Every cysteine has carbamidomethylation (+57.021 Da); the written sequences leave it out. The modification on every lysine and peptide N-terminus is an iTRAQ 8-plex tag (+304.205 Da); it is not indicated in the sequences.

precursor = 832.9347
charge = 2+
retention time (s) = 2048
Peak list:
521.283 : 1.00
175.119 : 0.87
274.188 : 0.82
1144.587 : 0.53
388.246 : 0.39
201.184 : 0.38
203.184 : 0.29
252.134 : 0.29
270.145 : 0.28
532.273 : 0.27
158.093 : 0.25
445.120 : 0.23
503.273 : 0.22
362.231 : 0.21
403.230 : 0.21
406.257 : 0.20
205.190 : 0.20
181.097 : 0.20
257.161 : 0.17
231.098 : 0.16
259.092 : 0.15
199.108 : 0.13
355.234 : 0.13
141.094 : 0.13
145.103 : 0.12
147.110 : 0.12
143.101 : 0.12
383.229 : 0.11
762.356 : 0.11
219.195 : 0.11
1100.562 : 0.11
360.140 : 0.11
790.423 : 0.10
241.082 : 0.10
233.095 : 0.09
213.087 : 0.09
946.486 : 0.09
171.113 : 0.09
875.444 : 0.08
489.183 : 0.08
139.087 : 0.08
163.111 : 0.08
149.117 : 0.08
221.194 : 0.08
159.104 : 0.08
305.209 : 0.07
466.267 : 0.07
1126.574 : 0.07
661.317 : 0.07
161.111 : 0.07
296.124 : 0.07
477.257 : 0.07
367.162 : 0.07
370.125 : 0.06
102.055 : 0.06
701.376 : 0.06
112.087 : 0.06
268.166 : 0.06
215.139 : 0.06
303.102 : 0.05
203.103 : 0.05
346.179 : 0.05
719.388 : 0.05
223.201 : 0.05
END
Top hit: TDPTALTEEEVR - very strong
Mods: only the fixed ones
Chemical formula: C63[13C]7H117N18[15N]O27
Theoretical neutral mass: 1663.8571 Da
Precursor mass error: -1.4 ppm
Share of listed intensity explained: 67%
Bond coverage: 10 of 11
Order taken from the database: P3-T4
Annotated peaks: 102.06 = E immonium, 112.09 = R-NH3 immonium, 158.09 = y1-NH3, 171.11 = PT-CO internal, 175.12 = y1, 181.10 = PT-H2O internal, 199.11 = PT internal, 203.10 = TE-CO internal, 213.09 = DP internal, 215.14 = LT internal, 231.10 = TE internal, 241.08 = EE-H2O internal, 252.13 = PTA-H2O internal, 257.16 = y2-NH3, 259.09 = EE internal, 270.15 = PTA internal, 274.19 = y2, 305.21 = cleaved tag, 360.14 = TEE internal, 383.23 = PTAL internal, 403.23 = y3, 406.26 = b1, 489.18 = TEEE internal, 503.27 = b2-H2O, 521.28 = b2, 532.27 = y4, 661.32 = y5, 701.38 = b4-H2O, 719.39 = b4, 762.36 = y6, 790.42 = b5, 875.44 = y7, 946.49 = y8, 1126.57 = y10-H2O, 1144.59 = y10

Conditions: The biological source of the sample is Rattus rattus. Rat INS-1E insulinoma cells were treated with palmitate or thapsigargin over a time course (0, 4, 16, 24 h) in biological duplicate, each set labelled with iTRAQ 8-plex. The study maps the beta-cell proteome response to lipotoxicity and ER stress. Sample conditions: material: INS-1E insulinoma cells; strain: INS-1E. Digestion enzyme: trypsin. Instrument and fragmentation method: LTQ Orbitrap Velos, HCD.